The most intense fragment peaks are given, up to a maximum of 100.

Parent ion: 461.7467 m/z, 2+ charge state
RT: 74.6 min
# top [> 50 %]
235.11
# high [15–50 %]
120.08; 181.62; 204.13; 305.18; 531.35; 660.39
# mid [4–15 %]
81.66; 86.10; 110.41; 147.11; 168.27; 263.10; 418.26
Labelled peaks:
y1 147.11
y2 204.13
y3 305.18
y4 418.26
y5 531.35
y6 660.39
b2 263.10
a2 235.11
imm L/I 86.10
imm F 120.08
Match: DFELLTGK (99%)
Modifications: none | Molecular formula: C42H67N9O14 | Calculated mass: 921.4807 Da | Precursor error: -2.1 ppm | Matched intensity: 86% | Bonds covered: 6 of 7 | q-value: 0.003 | Termini: one end was not made by the enzyme

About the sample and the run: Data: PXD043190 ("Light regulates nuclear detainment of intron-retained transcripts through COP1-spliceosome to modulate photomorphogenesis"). Sample: Arabidopsis thaliana. Sample details: genotype: DCS1 overexpression (YFP tag); treatment: immunoprecipitation bait DCS1 (YFP tag). Digestion was done with trypsin. Acquisition details: instrument Orbitrap Fusion, fragmentation HCD.